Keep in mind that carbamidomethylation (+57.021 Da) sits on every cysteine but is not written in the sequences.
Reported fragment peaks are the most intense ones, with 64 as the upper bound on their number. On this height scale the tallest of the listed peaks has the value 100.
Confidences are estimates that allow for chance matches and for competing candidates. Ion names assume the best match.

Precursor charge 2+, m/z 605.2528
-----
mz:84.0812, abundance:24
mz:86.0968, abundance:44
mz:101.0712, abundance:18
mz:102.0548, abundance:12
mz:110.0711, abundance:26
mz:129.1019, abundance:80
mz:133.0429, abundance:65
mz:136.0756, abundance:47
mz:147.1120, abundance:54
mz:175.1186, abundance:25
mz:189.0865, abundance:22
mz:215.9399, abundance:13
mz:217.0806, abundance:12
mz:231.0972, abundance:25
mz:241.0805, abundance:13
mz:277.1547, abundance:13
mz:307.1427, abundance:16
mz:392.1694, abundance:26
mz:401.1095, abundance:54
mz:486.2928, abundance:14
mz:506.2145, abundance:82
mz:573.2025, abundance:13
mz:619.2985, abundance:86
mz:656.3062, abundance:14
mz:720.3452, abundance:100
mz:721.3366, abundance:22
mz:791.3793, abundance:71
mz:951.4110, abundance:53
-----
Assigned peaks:
175.1186,y(1)
392.1694,y(3)
506.2145,y(4)
619.2985,y(5)
720.3452,y(6)
791.3793,y(7)
951.4110,y(8)
241.0805,b(2)-H2O
401.1095,b(3)-H2O
573.2025,b(5)-H2O
102.0548,a(1)
231.0972,a(2)
86.0968,Imm-L/I
133.0429,Imm-C(cam)
Best match: EECATLNGCR
Confidence: 99%
PTMs: only the fixed ones
Calculated mass: 1208.4914 Da
Precursor mass error: -0.3 ppm
Bond coverage: 7 of 9
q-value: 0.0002
From protein: Macro domain-containing protein (100117741, A0A7M7HFR1)
Location: 153-162
Stretches of unproven order: G8-C9

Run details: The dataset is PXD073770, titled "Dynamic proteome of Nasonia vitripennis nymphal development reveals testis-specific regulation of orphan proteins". Sample origin: Nasonia vitripennis. The proteins underwent trypsin digestion. Recorded on Q Exactive HF.